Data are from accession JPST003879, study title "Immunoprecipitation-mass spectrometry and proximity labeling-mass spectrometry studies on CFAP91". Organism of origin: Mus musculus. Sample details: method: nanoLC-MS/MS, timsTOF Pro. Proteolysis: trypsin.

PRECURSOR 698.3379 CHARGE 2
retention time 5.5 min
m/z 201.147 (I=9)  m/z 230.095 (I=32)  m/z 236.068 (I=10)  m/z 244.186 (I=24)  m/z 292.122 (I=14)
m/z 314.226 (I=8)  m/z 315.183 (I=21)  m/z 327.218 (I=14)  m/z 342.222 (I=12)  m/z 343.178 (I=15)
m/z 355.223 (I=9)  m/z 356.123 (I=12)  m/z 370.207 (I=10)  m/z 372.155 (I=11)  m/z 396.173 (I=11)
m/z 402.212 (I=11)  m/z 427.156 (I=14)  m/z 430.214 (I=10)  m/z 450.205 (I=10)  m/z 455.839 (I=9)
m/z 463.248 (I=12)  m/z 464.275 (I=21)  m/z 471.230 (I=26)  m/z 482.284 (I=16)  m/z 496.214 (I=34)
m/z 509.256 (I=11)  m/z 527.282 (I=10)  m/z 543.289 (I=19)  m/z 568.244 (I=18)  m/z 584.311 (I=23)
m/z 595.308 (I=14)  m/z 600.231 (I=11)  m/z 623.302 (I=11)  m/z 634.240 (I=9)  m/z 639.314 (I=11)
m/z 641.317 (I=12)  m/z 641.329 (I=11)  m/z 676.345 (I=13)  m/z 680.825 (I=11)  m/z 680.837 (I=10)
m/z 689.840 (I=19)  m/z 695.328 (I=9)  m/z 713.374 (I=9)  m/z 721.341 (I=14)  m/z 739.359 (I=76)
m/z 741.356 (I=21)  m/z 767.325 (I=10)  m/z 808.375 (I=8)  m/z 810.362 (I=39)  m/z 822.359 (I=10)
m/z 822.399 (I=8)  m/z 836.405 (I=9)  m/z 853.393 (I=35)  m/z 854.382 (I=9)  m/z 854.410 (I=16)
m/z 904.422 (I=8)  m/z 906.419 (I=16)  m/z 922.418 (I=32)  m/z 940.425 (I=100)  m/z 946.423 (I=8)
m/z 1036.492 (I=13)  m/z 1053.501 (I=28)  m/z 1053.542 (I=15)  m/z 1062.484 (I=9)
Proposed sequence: [Carbamidomethyl]-GDILSNPC[Carbamidomethyl]HTPK
Assignment confidence: outside chance
Close rivals: GD[Carbamidomethyl]ILSNPC[Carbamidomethyl]HTPK [outside chance]
These differ only in where the modification sits.
Marked peaks, assuming the first:
* 568.244 = b10-NH3++
* 639.314 = b6-H2O
* 641.317 = y11++
* 721.341 = y6-H2O
* 739.359 = y6
* 853.393 = y7
* 922.418 = y8-H2O
* 940.425 = y8
* 1036.492 = y9-NH3
* 1053.501 = y9